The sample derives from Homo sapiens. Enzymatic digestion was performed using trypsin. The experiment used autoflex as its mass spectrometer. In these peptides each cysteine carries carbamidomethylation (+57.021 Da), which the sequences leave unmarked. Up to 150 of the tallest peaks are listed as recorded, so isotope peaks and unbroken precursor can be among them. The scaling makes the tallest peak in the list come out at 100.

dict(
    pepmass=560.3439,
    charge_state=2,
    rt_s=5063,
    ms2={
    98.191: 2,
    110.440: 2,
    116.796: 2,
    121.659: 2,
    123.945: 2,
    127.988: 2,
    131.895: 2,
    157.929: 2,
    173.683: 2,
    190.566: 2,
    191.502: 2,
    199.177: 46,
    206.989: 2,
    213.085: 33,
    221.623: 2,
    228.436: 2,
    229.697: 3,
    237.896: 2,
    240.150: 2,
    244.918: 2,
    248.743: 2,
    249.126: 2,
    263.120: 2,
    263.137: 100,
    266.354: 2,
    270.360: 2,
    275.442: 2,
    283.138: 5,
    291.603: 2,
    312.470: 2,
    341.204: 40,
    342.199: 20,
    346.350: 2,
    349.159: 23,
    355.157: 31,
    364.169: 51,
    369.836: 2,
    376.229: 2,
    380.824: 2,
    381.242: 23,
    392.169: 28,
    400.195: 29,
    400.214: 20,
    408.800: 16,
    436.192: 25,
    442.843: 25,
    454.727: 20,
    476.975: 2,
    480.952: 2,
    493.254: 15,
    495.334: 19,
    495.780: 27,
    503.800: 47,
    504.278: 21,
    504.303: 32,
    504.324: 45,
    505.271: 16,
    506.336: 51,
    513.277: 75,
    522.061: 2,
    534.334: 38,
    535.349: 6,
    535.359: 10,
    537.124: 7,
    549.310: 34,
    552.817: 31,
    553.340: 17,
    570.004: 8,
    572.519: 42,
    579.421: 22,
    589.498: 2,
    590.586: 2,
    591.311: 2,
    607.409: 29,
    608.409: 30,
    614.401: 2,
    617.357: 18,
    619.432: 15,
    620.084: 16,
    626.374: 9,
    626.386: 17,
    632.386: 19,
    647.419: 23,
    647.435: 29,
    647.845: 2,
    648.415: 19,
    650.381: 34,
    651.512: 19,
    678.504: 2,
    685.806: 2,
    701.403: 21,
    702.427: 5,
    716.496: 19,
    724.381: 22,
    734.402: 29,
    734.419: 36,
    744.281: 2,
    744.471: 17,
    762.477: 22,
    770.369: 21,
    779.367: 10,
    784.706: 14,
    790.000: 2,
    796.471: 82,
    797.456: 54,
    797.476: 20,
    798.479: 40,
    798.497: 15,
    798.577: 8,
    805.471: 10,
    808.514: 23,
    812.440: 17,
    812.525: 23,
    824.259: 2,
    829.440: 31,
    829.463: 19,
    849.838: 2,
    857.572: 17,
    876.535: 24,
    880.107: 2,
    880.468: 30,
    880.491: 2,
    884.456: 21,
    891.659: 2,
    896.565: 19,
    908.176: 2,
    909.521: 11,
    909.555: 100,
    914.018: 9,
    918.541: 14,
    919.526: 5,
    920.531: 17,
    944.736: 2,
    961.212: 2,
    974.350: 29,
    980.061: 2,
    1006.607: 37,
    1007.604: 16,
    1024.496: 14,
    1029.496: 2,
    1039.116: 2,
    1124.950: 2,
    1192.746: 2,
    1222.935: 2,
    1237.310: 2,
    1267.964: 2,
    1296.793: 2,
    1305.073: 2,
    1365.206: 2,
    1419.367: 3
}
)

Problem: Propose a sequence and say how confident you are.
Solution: LPLGLLLHPF (99%)

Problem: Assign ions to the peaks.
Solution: 263.137 is y2+, 381.242 is b4+, 400.195 is y3+, 503.800 is y9++, 504.303 is y9++ iso1, 513.277 is y4+, 579.421 is a6+, 607.409 is b6+, 626.374 is y5+, 796.471 is y7+, 797.476 is y7+ iso1, 857.572 is b8+, 909.555 is y8+, 1006.607 is y9+, 1007.604 is y9+ iso1

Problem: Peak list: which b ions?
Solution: b4, b6 and b8.